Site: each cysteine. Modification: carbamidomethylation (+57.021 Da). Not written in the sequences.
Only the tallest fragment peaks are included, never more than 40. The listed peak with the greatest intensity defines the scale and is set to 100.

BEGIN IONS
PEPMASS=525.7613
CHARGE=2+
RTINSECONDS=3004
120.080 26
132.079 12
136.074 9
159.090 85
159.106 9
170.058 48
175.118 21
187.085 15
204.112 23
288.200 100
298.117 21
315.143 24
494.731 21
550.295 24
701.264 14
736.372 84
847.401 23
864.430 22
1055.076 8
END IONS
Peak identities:
ion	m/z
y_1 +R	175.118
y_2 +I	288.200
y_4 +FD	550.295
y_5 +W	736.372
y_6 +Q	864.430
b_2 +WQ	315.143
y_6-NH3	847.401
b_2-NH3	298.117
imm(F)	120.080
imm(W)	159.090
Candidate: WQWFDIR (99%)
Modifications: none
Calculated mass: 1049.5083 Da
Precursor mass error: -0.2 ppm
Intensity explained: 73%
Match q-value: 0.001
Precursor neutral mass: 1049.508 Da

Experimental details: Proteins were proteolysed with trypsin. Spectra from Orbitrap Exploris 480, fragmentation method HCD.